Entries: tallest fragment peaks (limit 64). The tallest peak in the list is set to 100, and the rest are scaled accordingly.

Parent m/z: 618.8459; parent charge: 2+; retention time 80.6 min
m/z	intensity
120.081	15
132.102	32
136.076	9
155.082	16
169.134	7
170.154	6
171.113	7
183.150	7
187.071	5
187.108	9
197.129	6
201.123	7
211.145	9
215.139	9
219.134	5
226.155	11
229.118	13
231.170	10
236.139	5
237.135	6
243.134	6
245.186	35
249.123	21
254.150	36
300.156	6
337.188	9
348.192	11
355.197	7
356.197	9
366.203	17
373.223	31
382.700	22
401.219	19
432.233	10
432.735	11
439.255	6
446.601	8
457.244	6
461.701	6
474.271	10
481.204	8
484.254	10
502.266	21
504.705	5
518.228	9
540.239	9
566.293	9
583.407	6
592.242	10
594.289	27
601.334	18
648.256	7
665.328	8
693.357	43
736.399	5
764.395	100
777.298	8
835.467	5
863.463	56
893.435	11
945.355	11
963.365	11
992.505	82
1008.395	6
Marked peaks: 132.102 [y1+]; 245.186 [y2+]; 237.135 [b2+]; 481.204 [b4+]; 594.289 [b5+]; 693.357 [b6+]; 764.395 [b7+]; 382.700 [b7++]; 863.463 [b8+]; 432.233 [b8++]; 992.505 [b9+]; 566.293 [a5+]; 736.399 [a7+]; 835.467 [a8+]; 171.113 [int(VA)]; 201.123 [int(DI-CO)]; 215.139 [int(EL-CO)]; 229.118 [int(DI)]; 243.134 [int(EL)]; 300.156 [int(AVE)]
Sequence: VHEDIVAVELL
Estimated confidence: firm
PTMs: none
Monoisotopic mass: 1235.6762 Da
Precursor mass error: +0.9 ppm
Intensity explained: 51%
Cleavages seen: 8 of 10
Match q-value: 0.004
Residues the ladder does not order: V1-H2, E3-D4

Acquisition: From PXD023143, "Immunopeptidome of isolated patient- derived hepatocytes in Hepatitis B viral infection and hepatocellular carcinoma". The biological material was derived from Homo sapiens. Experimental condition: extract: HLA-I bound peptides (immunoprecipitation). Protease: none. Spectra from Orbitrap Fusion Lumos, fragmentation method HCD.